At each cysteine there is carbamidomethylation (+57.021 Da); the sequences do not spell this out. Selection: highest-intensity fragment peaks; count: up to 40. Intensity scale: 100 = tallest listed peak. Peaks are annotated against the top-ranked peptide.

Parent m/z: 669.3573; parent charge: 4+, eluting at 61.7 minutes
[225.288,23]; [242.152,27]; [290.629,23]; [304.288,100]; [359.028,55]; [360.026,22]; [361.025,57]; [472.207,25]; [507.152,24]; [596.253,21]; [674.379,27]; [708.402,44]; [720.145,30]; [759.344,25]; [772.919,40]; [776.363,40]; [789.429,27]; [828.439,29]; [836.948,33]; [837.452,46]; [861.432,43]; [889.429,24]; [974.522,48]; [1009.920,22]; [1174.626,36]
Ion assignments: 861.432 is y7, 974.522 is y8, 1174.626 is y10, 708.402 is y12++, 772.919 is y13++, 836.948 is y14++, 242.152 is b2, 776.363 is b7, 889.429 is b8, 828.439 is y14-NH3++, 759.344 is b7-NH3, 837.452 is y14++ isotope
Proposed peptides:
* QLNEGYAILQELQSLLQETAEKR 90%
PTMs: none; Calculated monoisotopic mass: 2673.3974 Da; Mass error: +1.0 ppm; Backbone bonds with an ion: 9 of 22; Protein match: Poly [ADP-ribose] polymerase (TGGT1_270840, S7V536); Measured neutral mass: 2673.400 Da

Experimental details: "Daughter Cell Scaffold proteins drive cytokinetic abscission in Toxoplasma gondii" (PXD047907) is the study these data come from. Sample species: Toxoplasma gondii GT1. Tachyzoite lysates immunoprecipitated with anti-HA (Protein A beads); inputs urea/trypsin digested, IPs digested with iST kit (Trypsin/LysC); nanoLC C18 90 min gradient on Q Exactive HF, DDA top20 HCD. Sample conditions: material: tachyzoites. Peptides were produced with trypsin as the protease.